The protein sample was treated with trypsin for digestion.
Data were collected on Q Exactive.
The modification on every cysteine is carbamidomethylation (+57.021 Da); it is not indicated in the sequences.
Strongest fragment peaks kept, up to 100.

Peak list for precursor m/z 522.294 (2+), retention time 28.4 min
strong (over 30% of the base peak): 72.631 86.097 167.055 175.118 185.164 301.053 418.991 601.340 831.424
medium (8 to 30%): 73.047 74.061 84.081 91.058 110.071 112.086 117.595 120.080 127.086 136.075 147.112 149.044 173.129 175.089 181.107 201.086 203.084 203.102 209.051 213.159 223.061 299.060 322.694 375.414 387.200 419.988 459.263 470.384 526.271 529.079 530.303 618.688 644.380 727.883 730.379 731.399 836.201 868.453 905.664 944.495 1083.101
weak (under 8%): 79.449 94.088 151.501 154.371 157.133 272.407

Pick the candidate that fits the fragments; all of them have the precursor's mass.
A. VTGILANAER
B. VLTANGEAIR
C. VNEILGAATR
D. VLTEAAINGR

Choice D (VLTEAAINGR). Number of matched b and y ions: 1 for A, 4 for B, 1 for C and 7 for D.

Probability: 99%
Fragment matches: imm T = 74.061 | imm L/I = 86.097 | imm R-NH3 = 112.086 | y1 = 175.118 | a2 = 185.164 | b2 = 213.159 | y4 = 459.263 | y5 = 530.303 | y6 = 601.340 | y7 = 730.379 | y8 = 831.424